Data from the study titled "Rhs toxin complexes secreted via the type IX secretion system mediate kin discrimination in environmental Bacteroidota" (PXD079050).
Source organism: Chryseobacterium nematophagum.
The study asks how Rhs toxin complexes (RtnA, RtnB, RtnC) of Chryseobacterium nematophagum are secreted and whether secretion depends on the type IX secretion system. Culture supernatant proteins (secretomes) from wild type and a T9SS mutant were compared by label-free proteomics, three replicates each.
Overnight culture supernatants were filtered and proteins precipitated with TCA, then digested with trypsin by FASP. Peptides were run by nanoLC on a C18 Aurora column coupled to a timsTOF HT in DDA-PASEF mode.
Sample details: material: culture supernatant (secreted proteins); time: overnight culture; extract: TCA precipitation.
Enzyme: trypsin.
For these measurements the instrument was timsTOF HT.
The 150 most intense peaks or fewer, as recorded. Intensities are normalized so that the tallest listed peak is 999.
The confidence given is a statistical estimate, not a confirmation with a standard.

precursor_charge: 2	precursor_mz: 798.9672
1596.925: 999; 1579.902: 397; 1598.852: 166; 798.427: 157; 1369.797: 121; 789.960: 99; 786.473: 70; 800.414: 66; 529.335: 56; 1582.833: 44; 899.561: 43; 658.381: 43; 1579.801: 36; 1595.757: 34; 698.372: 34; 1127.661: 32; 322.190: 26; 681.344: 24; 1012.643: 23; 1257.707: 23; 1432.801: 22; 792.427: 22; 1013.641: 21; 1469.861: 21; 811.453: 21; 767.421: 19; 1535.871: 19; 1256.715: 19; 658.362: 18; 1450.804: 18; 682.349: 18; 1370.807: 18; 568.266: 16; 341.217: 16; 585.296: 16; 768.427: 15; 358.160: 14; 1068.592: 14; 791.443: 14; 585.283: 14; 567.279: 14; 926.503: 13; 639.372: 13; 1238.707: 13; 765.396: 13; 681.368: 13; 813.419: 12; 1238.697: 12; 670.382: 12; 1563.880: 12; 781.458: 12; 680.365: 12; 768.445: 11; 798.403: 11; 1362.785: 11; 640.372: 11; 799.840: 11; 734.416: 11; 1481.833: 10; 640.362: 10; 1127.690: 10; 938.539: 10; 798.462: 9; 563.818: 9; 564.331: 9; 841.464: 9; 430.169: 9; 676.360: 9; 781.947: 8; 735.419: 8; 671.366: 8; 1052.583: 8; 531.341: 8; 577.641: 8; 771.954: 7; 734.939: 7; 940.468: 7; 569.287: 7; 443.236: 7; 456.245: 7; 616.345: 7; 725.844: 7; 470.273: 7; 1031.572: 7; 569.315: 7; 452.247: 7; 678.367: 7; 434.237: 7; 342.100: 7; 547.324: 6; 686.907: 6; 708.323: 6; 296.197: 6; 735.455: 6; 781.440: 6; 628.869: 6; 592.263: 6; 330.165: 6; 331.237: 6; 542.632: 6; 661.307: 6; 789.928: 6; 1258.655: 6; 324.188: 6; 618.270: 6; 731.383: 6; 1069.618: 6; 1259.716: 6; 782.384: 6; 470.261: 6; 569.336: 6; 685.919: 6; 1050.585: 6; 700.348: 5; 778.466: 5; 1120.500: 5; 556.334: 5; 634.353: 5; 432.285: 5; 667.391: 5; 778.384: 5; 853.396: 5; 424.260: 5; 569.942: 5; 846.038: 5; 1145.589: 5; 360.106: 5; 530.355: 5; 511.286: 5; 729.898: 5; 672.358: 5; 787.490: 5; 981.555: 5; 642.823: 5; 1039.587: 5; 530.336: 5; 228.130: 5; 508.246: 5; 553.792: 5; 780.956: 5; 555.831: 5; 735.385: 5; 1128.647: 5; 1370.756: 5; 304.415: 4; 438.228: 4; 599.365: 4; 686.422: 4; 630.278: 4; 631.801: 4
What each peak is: y_3 at 331.237 | y_4 at 432.285 | y_5 at 529.335 | y_6 at 658.381 | y_7 at 786.473 | y_8 at 899.561 | y_9 at 1012.643 | y_10 at 1127.661 | y_10^2+ at 564.331 | y_11 at 1256.715 | y_11^2+ at 628.869 | y_12 at 1369.797 | y_13^2+ at 734.939 | b_2 at 228.130 | b_3 at 341.217 | b_4 at 470.261 | b_5 at 585.283 | b_6 at 698.372 | b_7 at 811.453 | b_8^2+ at 470.273 | b_9 at 1068.592 | b_13 at 1450.804 | y_6-H2O at 640.362 | y_10-NH3^2+ at 555.831 | y_11-H2O at 1238.697 | b_3-NH3 at 324.188 | b_4-H2O at 452.247 | b_5-H2O at 567.279 | b_5-NH3 at 568.266 | b_6-H2O at 680.365 | b_6-NH3 at 681.344 | b_9-H2O at 1050.585 | b_13-H2O at 1432.801 | a_6 at 670.382 | prec-H2O^2+ at 789.960 | prec at 1596.925 | int. IED at 358.160 | int. KEPT at 456.245 | y_5 M+1 at 530.336 | y_10-NH3^2+ M+1 at 556.334 | b_6-NH3 M+1 at 682.349 | y_9 M+1 at 1013.641 | y_12 M+1 at 1370.807
Shortlist:
1. QVIEDLIKEPTLAK	very strong, 99%
Elemental formula: C72H125N17O23
Precursor mass error: +4.0 ppm
Source protein: Endonuclease (D1632_03210, A0A3M7LHG1)
Protein positions: 147-160
Species: Chryseobacterium nematophagum
Order taken from the database: L12-A13